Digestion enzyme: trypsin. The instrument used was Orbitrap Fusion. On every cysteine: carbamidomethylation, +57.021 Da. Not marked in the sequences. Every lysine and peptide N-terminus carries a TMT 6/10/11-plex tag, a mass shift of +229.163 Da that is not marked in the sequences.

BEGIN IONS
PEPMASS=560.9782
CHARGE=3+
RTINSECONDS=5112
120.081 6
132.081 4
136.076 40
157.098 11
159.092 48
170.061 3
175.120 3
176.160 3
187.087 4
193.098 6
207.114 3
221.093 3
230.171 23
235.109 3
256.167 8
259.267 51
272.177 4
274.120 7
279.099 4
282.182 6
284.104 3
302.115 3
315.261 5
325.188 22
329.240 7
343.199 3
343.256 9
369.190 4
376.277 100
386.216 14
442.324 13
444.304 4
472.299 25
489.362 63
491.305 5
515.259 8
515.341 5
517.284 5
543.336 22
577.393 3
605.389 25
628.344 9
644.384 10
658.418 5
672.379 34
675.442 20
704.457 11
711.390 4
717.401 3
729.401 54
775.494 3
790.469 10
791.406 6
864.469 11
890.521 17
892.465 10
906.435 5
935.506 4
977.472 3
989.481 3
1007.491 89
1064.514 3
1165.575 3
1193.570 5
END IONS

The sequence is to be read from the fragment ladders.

Neutral mass 1679.913 Da (precursor m/z 560.9782, 3+).

We read the y series from the C-terminus, starting from water plus a proton (19.018):
y1 175.120: +156.102 = R
y3 386.216: +211.096 = a gap consistent with N + P
y4 515.259: +129.043 = E
y5 628.344: +113.085 = L/I
y6 791.406: +163.062 = Y
y7 906.435: +115.029 = D
y8 977.472: +71.037 = A
Delta mass, final y ion to intact peptide (MH+): 703.45 = residues not identified by this step

b ladder as read from the N-terminus, with a proton (1.007) as the base:
b1 329.240: +328.233 = V with the terminal +229.16
b2 442.324: +113.084 = L/I
b3 605.389: +163.065 = Y
b4 704.457: +99.068 = V
b5 775.494: +71.037 = A
b6 890.521: +115.027 = D

From these steps alone: VLYVADYLE<gap 211.096>R. Read L as L or I.

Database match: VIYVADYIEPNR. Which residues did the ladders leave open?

The gap of 211.096 is PN, calculated 211.096.
Total: 1679.909 Da calculated, 1679.913 Da from the precursor.

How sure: firm, 99%
Peak identities:
ion	m/z
Y immonium	136.076
y1	175.120
cleaved tag	230.171
b1	329.240
y3-NH3	369.190
y3	386.216
b2	442.324
y4	515.259
a3	577.393
b3	605.389
y5	628.344
b4	704.457
b5	775.494
y6	791.406
b6	890.521
y7	906.435
y8	977.472